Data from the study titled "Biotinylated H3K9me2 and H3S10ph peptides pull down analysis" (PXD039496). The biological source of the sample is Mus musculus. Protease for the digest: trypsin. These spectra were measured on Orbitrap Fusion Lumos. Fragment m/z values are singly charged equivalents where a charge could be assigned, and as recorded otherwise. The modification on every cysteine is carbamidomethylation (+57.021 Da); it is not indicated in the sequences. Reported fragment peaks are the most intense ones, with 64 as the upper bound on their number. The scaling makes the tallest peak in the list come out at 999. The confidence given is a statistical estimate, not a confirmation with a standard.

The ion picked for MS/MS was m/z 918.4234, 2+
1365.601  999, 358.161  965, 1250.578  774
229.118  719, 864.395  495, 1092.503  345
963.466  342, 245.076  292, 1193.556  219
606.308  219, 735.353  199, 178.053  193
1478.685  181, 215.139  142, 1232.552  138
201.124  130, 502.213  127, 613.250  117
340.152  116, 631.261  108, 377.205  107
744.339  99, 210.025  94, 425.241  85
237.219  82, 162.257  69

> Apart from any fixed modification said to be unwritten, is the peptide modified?
No, none to report.

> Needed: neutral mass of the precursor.
First m/z − 1.00728, then × 2: 1834.832 Da.

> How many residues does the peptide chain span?
Length: 16 residues.

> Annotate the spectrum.
y3 +TEK = 377.21, y5 +TQ = 606.31, y6 +E = 735.35, y7 +E = 864.40, y8 +V = 963.47, y9 +E = 1092.50, y10 +T = 1193.56, y11 +G = 1250.58, y12 +D = 1365.60, y13 +I = 1478.69, b2 +ID = 229.12, b3 +E = 358.16, b7 = 744.34, y11-H2O = 1232.55, b3-H2O = 340.15, a2 = 201.12, int. DE = 245.08

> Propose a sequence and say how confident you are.
IDEIDGTEVEETQTEK
Confidence: very high, 99%
Competing matches: n/a

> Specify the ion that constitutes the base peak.
m/z 1365.601 is identified as y12, representing the last 12 residues (DGTEVEETQTEK), charge 1+.

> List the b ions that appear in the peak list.
b2, b3 and b7.

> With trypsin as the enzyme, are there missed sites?
No, none.

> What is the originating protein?
Zinc finger CCCH domain-containing protein 8 (Zc3h8, Q9JJ48), residues 27 to 42.